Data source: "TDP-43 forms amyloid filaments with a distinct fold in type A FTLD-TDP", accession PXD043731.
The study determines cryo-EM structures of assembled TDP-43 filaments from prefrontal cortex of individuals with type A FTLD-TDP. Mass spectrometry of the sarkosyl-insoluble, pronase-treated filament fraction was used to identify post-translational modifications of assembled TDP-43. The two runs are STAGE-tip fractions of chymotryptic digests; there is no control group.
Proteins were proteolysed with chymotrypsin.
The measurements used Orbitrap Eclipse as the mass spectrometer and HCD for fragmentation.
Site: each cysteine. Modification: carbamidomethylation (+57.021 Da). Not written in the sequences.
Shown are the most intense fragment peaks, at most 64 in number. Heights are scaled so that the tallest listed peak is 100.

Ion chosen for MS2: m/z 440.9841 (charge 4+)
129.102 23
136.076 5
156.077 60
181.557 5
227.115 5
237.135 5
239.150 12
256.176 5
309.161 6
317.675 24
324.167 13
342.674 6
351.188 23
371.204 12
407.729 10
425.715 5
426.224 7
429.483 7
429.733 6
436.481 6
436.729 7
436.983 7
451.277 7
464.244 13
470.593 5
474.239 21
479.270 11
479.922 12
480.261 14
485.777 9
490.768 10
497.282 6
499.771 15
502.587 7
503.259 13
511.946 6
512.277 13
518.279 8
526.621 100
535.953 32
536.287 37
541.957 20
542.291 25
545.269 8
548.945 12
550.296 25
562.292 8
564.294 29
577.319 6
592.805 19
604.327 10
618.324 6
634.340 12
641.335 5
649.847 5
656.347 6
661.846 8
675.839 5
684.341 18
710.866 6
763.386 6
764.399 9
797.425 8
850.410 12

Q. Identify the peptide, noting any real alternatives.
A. VRDSSRLPSEGPRPAH
Probability correct: 99%

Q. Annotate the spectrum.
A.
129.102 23 unassigned
136.076 5 unassigned
156.077 60 y1
181.557 5 unassigned
227.115 5 y2
237.135 5 unassigned
239.150 12 b2-NH3
256.176 5 b2
309.161 6 y6-NH3++
317.675 24 y6++
324.167 13 y3
342.674 6 b6-NH3++
351.188 23 b6++
371.204 12 b3
407.729 10 b7++
425.715 5 y8++
426.224 7 unassigned
429.483 7 unassigned
429.733 6 unassigned
436.481 6 parent-H2O++++
436.729 7 parent-NH3++++
436.983 7 parent-NH3++++ isotope
451.277 7 unassigned
464.244 13 y13+++
470.593 5 unassigned
474.239 21 y9++
479.270 11 unassigned
479.922 12 b13+++
480.261 14 b13+++ isotope
485.777 9 unassigned
490.768 10 b9-H2O++
497.282 6 unassigned
499.771 15 b9++
502.587 7 y14+++
503.259 13 unassigned
511.946 6 unassigned
512.277 13 b14+++
518.279 8 unassigned
526.621 100 unassigned
535.953 32 b15+++
536.287 37 b15+++ isotope
541.957 20 unassigned
542.291 25 unassigned
545.269 8 b5
548.945 12 unassigned
550.296 25 unassigned
562.292 8 unassigned
564.294 29 b10++
577.319 6 y5
592.805 19 b11++
604.327 10 unassigned
618.324 6 unassigned
634.340 12 y6
641.335 5 b12++
649.847 5 unassigned
656.347 6 unassigned
661.846 8 unassigned
675.839 5 unassigned
684.341 18 b6-NH3
710.866 6 b13-NH3++
763.386 6 y7
764.399 9 unassigned
797.425 8 b7-NH3
850.410 12 y8